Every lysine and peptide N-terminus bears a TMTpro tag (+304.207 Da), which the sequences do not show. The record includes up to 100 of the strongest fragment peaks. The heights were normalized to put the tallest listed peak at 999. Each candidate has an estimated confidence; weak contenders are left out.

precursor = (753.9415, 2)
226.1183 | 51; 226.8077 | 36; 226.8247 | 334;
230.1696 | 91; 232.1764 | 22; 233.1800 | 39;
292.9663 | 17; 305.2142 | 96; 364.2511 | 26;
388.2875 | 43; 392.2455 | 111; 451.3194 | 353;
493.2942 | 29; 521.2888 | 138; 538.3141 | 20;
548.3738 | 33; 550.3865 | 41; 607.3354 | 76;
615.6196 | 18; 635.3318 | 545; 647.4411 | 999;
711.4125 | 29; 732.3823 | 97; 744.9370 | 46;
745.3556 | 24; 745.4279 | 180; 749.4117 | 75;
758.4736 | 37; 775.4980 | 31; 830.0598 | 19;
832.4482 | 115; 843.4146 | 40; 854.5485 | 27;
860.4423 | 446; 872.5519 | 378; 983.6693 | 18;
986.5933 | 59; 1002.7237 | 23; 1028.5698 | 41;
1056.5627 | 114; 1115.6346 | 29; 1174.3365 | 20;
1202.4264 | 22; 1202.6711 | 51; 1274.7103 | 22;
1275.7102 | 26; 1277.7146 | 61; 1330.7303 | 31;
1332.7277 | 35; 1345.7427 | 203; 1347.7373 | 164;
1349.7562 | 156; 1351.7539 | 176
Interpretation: SENPQPVK, firm
Modified residues: only the fixed ones
Molecular formula: C54[13C]14H113N13[15N]4O20
Mass error: -1.0 ppm
Taxon: Bdellovibrio bacteriovorus
Order not shown by the fragments: none
Peak annotations: 647.4411 y3 | 635.3318 b3 | 860.4423 b5 | 872.5519 y5 | 451.3194 y1 | 745.4279 precursor-NH3^2 | 521.2888 b2 | 832.4482 a5 | 1056.5627 b7 | 392.2455 b1 | 732.3823 b4 | 305.2142 tag ion | 607.3354 a3 | 986.5933 y6 | 226.1183 internal PQ | 744.9370 precursor-H2O^2 | 550.3865 y2 | 1028.5698 a7 | 843.4146 b5-NH3 | 758.4736 y4-NH3 | 775.4980 y4 | 493.2942 a2 | 1115.6346 y7 | 364.2511 a1

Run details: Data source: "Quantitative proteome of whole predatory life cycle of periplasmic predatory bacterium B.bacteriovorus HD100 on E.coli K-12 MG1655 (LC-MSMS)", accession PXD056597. Species of origin: Bdellovibrio bacteriovorus HD100. The study measures the proteome of the predatory bacterium Bdellovibrio bacteriovorus HD100 across its whole predatory life cycle on Escherichia coli K-12 MG1655 prey, sampling from 15 min to 7 h after mixing, plus attack-phase predator and prey-only controls. Each biological replicate (five in total) was TMTpro 18-plex labelled with a pooled reference, then fractionated at high pH before LC-MS/MS. Sample details: strain: HD100 and K-12 MG1655; material: cell pellet; genotype: wild type; medium: Ca/HEPES buffer. Cleavage enzyme: trypsin. Instrument used: Orbitrap Fusion Lumos.